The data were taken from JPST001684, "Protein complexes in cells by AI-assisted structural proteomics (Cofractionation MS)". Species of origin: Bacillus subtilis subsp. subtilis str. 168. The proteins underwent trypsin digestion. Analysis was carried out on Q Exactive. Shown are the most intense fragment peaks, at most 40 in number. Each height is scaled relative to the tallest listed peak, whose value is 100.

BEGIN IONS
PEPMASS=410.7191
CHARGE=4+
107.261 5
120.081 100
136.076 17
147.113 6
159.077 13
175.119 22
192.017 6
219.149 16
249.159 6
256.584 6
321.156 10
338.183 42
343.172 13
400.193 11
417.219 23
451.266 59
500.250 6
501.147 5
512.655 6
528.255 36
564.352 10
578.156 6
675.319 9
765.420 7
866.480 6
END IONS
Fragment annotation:
- 175.12: y1+ +R
- 338.18: y2+ +Y
- 451.27: y3+ +L
- 564.35: y4+ +I
- 765.42: y7+ +GGS
- 866.48: y8+ +T
- 343.17: b3+ +RAD
- 400.19: b4+ +G
- 528.26: b5+ +Q
- 675.32: b6+ +F
- 321.16: y2-NH3+
- 159.08: internal-TG
- 120.08: imm F
- 136.08: imm Y
Ranking:
1. RADGQFVTGGSILYR [almost certain]
Modified residues: none
Molecular formula: C72H114N22O22
Monoisotopic mass: 1638.8478 Da
Precursor mass error: -0.3 ppm
Bonds covered: 10 of 14
Protein match: Large ribosomal subunit protein bL27 (rpmA, P05657)
Taxon: Bacillus subtilis